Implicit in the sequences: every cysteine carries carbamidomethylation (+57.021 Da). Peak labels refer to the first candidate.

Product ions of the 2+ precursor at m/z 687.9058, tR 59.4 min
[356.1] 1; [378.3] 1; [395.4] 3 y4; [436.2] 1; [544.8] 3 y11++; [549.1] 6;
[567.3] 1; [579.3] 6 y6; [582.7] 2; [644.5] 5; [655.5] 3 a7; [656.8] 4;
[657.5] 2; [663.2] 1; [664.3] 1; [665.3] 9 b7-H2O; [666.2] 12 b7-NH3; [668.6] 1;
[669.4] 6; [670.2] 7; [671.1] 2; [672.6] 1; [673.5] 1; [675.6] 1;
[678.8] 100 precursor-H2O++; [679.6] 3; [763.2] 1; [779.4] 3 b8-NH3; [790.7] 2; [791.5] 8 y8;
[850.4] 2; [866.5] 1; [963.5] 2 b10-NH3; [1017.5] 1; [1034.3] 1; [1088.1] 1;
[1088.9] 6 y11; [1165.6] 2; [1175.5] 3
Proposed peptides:
#1 QASPSIVIALAGNK(+6) 90%
Elemental formula: C54[13C]6H105N17O19
Calculated monoisotopic mass: 1373.7974 Da
Error: -0.3 ppm
Matched intensity: 71%
From protein: Ras-related protein Rab-5B (Rab5b, P61021)
Precursor neutral mass: 1373.797 Da

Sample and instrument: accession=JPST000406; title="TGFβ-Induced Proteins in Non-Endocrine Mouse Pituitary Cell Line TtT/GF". The biological material was derived from Mus musculus. Recorded for this sample: strain: TtT/GF; material: cultured cells; silac mix: vehicle (light) and SB431542 TGFβ receptor I inhibitor (heavy); fraction: fraction 13. Proteins were cut into peptides with trypsin. The measurements were made on LTQ Orbitrap. Fragment m/z values are accurate only to about 0.5.